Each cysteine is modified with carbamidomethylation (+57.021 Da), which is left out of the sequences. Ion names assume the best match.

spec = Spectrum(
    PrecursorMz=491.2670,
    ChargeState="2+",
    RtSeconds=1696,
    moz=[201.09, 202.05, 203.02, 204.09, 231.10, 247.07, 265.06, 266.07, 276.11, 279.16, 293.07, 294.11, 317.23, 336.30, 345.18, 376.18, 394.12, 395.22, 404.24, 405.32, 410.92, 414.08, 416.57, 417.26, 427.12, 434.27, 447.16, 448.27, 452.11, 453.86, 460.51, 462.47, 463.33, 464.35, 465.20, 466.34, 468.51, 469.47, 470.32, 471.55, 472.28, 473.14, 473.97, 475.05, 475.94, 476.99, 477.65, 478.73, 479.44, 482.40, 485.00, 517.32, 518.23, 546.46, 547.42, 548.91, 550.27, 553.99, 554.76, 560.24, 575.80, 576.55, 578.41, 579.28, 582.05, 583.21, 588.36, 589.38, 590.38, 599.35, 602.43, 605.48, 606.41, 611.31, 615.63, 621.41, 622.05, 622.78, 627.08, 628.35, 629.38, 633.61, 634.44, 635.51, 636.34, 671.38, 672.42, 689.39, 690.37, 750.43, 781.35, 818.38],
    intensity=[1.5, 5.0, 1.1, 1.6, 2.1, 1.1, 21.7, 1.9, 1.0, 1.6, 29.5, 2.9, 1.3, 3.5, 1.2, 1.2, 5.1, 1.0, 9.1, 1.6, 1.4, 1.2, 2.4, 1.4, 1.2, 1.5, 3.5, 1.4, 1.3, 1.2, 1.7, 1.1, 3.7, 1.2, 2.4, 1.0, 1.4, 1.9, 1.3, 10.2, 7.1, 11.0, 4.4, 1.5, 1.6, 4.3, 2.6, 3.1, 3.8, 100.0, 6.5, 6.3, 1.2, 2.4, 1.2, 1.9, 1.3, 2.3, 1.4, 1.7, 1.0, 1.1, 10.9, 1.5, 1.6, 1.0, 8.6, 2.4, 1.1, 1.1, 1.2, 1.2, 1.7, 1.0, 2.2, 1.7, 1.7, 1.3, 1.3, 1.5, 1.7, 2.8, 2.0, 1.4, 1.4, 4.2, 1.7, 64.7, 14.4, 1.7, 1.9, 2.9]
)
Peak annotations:
265.06 → a2
293.07 → b2
394.12 → b3
395.22 → b3 iso1
404.24 → y4
405.32 → y4 iso1
447.16 → b4-H2O
448.27 → b4-H2O iso1
465.20 → b4
466.34 → b4 iso1
482.40 → precursor-H2O++
517.32 → y5
518.23 → y5 iso1
578.41 → b5
579.28 → b5 iso1
588.36 → y6
589.38 → y6 iso1
671.38 → y7-H2O
672.42 → y7-H2O iso1
689.39 → y7
690.37 → y7 iso1
Potential peptides:
* YETAISLGK (prob. 0.99)
Molecular formula: C44H72N10O15
Precursor error: +1.6 ppm
Explained intensity: 65%
Neutral mass: 980.519 Da
Specificity: one end was not made by the enzyme
Residues whose order the peaks leave open: Y1-E2, S6-K9

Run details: Mass spectrometer Orbitrap Fusion ETD, fragmentation CID. Fragment m/z values are accurate only to about 0.5. These are synthetic peptides, not a digest.